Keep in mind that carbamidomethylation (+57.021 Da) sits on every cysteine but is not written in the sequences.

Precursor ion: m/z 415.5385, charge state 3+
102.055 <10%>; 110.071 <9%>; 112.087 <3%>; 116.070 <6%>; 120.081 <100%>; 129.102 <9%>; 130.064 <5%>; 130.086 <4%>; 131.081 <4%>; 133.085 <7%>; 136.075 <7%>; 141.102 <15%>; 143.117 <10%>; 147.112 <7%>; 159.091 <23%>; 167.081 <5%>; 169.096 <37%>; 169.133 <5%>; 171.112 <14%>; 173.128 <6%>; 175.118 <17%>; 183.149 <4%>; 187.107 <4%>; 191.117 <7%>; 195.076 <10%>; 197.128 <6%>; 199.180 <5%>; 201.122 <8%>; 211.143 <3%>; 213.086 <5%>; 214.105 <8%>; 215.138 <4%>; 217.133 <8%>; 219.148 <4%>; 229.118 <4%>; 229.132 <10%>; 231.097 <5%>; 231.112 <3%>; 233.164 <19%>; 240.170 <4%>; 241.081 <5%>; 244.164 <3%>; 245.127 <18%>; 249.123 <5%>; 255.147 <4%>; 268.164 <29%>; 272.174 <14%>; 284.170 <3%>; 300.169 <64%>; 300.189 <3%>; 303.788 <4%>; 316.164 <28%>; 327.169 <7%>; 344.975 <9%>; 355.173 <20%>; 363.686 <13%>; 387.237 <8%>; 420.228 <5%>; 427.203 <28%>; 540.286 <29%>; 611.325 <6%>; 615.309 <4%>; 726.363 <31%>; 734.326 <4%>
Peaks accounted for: 175.118 [y1]; 427.203 [y3]; 214.105 [y3(2+)]; 540.286 [y4]; 726.363 [y5]; 363.686 [y5(2+)]; 420.228 [y6(2+)]; 355.173 [y5-NH3(2+)]; 241.081 [b2-H2O]; 102.055 [a1]; 231.097 [a2]; 110.071 [H immonium]; 112.087 [R-NH3 immonium]; 120.081 [F immonium]; 159.091 [W immonium]
Rank 1: EEFIWLHDR - almost certain
Chemical formula: C58H81N15O16
Monoisotopic mass: 1243.5986 Da
Precursor error: -3.9 ppm
Bonds covered: 5 of 8
Source protein: Sorting nexin (LOC116301225, A0A6P8IHR3)
Measured neutral mass: 1243.594 Da
Termini: one end was not made by the enzyme
Order not fixed by the main ion series: E1-F3, H7-D8

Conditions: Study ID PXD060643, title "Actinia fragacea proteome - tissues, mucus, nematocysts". Sampled organism(s): Actinia fragacea. Sample details: extract: SDT buffer protein extract, trypsin digest. The proteins underwent trypsin digestion. Mass spectrometer: Q Exactive HF. Fragmentation method: HCD.